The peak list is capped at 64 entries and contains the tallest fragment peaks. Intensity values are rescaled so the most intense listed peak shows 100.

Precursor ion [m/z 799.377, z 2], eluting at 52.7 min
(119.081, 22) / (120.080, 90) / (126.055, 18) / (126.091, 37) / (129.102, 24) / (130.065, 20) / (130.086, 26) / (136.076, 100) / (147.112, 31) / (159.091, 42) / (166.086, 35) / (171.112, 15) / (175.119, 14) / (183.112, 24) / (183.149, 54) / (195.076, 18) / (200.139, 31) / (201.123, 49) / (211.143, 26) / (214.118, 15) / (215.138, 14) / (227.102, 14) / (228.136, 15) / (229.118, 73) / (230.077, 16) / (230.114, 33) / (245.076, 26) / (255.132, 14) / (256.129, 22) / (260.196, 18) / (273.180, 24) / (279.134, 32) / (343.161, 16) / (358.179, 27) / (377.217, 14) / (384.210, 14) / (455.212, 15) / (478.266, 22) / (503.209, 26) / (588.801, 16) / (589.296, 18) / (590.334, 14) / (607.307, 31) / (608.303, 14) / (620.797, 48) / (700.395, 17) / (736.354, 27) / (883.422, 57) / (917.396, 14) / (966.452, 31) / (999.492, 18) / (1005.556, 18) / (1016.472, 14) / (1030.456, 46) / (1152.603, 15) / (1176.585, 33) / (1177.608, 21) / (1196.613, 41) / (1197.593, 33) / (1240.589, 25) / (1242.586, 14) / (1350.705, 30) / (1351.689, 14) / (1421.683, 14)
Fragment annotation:
- 147.112: y1 +K
- 260.196: y2 +I
- 478.266: y3 +W(diox)
- 607.307: y4 +E
- 736.354: y5 +E
- 883.422: y6 +F
- 1030.456: y7 +M(ox)
- 1240.589: y9 +PL
- 620.797: y9^2
- 229.118: b2 +ID
- 455.212: b4 +EP
- 129.102: y1-18
- 130.086: y1-17
- 589.296: y4-18
- 966.452: y7-64
- 1176.585: y9-64
- 588.801: y9-64^2
- 201.123: a2
- 358.179: internal PLM(ox)
- 120.080: Imm-F
- 159.091: Imm-W
Hits: {"IDEPLM(ox)FEEW(diox)IK": "90%"}
Modified residues: oxidation on M6 and dioxidation on W10
Molecular formula: C73H108N14O24S
Monoisotopic mass: 1596.7382 Da
Intensity explained: 43%
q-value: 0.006
Measured neutral mass: 1596.739 Da
Order not shown by the fragments: I1-D2

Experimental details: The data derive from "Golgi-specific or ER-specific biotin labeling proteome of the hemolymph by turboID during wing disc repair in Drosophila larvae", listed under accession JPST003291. The sample was obtained from Drosophila melanogaster. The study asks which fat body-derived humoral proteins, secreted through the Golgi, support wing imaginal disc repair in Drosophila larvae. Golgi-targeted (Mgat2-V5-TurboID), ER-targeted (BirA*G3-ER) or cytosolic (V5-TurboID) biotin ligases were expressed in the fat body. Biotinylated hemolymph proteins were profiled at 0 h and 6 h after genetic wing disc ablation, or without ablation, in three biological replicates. Larval hemolymph was collected; biotinylated proteins were captured on NeutrAvidin beads, trypsin-digested and desalted on SDB tips. Peptides ran on EASY-nLC 1200 with a C18 nano column and Q Exactive in data-dependent mode, with label-free quantification. Experimental condition: material: larval hemolymph; genotype: fat body Mgat2-V5-TurboID (Golgi-targeted); treatment: wing disc ablation. Proteolysis was carried out with trypsin. Fragmentation was carried out by HCD, with Q Exactive as the instrument.